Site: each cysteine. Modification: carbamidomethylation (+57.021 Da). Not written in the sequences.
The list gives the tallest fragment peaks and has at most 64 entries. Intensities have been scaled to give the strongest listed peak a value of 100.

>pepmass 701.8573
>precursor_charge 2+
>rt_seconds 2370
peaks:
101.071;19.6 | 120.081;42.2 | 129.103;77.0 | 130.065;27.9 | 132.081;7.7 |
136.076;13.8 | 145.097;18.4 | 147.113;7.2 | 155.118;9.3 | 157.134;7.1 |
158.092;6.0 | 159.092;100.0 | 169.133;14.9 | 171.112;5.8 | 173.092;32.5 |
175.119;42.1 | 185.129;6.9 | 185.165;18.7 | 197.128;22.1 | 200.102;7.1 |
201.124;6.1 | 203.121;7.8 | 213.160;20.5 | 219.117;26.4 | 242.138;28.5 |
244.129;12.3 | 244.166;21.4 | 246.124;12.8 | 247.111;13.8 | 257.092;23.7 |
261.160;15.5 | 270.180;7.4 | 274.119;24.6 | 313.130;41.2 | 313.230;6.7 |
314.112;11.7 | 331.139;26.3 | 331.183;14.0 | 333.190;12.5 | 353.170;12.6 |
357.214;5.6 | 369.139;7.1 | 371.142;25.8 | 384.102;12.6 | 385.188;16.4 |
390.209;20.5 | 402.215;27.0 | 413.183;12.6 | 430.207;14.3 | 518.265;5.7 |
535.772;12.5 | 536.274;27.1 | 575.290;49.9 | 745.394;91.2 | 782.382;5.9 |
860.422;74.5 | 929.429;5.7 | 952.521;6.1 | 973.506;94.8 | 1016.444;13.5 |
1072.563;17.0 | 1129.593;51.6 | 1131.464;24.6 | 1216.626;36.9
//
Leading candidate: WSGVLDGLGQGSAR
Assignment confidence: confident
Mods: none | Theoretical neutral mass: 1401.7001 Da | Mass error: -0.0 ppm | Matched intensity: 56% | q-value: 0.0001 | Protein: TonB-dependent receptor (MXAN_6579, Q1CY23) | Residues: 290-303 | Taxon: Myxococcus xanthus | Measured neutral mass: 1401.700 Da | Stretches of unproven order: G7-L8, S12-A13
Peak identities: y(1) = 175.119, y(3) = 333.190, y(4) = 390.209, y(5) = 518.265, y(6) = 575.290, y(8) = 745.394, y(9) = 860.422, y(10) = 973.506, y(11) = 1072.563, y(12) = 1129.593, y(13) = 1216.626, b(2) = 274.119, b(3) = 331.139, b(4) = 430.207, y(1)-NH3 = 158.092, b(3)-H2O = 313.130, a(2) = 246.124, a(4) = 402.215, internal GL = 171.112, internal VL-CO = 185.165, internal VL = 213.160, internal SGV = 244.129, internal GVL = 270.180, internal SGVL = 357.214, Imm-Q = 101.071, Imm-W = 159.092

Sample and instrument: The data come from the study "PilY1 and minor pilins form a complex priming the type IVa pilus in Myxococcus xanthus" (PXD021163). Organism of origin: Myxococcus xanthus DK 1622. Recorded for this sample: strain: DK1622 derivative. Peptides were produced with trypsin as the protease. Source instrument: Q Exactive.